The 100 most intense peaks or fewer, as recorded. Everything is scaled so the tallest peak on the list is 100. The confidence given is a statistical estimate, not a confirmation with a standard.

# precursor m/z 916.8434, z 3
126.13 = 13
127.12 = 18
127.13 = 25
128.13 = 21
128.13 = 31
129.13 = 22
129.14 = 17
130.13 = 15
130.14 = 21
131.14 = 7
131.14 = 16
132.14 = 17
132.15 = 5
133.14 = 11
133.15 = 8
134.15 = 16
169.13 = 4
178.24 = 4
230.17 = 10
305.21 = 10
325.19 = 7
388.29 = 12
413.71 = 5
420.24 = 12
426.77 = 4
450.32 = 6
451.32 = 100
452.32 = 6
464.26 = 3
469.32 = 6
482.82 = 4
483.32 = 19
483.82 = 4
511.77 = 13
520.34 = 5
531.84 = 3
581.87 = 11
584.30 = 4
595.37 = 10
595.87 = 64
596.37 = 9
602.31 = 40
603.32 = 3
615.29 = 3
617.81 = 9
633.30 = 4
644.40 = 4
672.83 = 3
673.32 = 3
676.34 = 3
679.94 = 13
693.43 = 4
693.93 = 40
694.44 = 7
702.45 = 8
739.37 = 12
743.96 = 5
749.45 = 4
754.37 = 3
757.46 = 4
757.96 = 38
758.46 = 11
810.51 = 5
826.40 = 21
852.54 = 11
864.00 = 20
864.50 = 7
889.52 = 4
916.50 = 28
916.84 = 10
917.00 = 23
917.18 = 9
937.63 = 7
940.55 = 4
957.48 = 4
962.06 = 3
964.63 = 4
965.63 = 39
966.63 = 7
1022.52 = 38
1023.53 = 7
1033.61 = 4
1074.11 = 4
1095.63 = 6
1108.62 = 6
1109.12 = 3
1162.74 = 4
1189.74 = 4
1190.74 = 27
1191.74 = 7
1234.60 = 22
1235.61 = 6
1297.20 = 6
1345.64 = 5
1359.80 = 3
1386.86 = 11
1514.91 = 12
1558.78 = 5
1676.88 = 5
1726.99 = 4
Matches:
1) [+304.2071]-DK[+304.2071]LPQPVQPDPVSHC[+47.9847]K[+304.2071] 90%
Precursor error: -0.5 ppm | Taxon: Homo sapiens
Assignments: 451.32 (y1), 602.31 (y2), 739.37 (y3), 826.40 (y4), 413.71 (y4^2+), 1022.52 (y6), 511.77 (y6^2+), 1234.60 (y8), 617.81 (y8^2+), 1558.78 (y11), 420.24 (b1), 852.54 (b2), 426.77 (b2^2+), 965.63 (b3), 483.32 (b3^2+), 531.84 (b4^2+), 1190.74 (b5), 595.87 (b5^2+), 644.40 (b6^2+), 1386.86 (b7), 693.93 (b7^2+), 1514.91 (b8), 757.96 (b8^2+), 1726.99 (b10), 864.00 (b10^2+), 962.06 (b12^2+), 1074.11 (b14^2+), 584.30 (y2-H2O), 1345.64 (y9-NH3), 672.83 (y9-H2O^2+), 673.32 (y9-NH3^2+), 749.45 (b8-NH3^2+), 937.63 (a3), 1162.74 (a5), 916.84 (precursor^3+), 325.19 (internal QPV), 633.30 (internal PDPVSH), 305.21 (intact tag), 126.13 (tag reporter), 127.12 (tag reporter), 127.13 (tag reporter), 128.13 (tag reporter), 128.13 (tag reporter), 129.13 (tag reporter), 129.14 (tag reporter), 130.13 (tag reporter), 130.14 (tag reporter), 131.14 (tag reporter), 131.14 (tag reporter), 132.14 (tag reporter), 132.15 (tag reporter), 133.14 (tag reporter), 133.15 (tag reporter), 134.15 (tag reporter), 452.32 (y1 isotope), 483.82 (b3^2+ isotope), 596.37 (b5^2+ isotope), 603.32 (y2 isotope), 694.44 (b7^2+ isotope), 758.46 (b8^2+ isotope), 864.50 (b10^2+ isotope), 917.18 (precursor^3+ isotope), 966.63 (b3 isotope), 1023.53 (y6 isotope), 1191.74 (b5 isotope), 1235.61 (y8 isotope)

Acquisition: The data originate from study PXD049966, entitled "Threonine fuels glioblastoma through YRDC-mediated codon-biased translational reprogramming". Species of origin: Homo sapiens. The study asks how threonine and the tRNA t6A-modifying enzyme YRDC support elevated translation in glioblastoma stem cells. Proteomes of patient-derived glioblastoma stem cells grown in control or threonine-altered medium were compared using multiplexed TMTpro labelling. Cleavage enzyme: trypsin. Mass spectrometer Orbitrap Fusion Lumos, fragmentation HCD.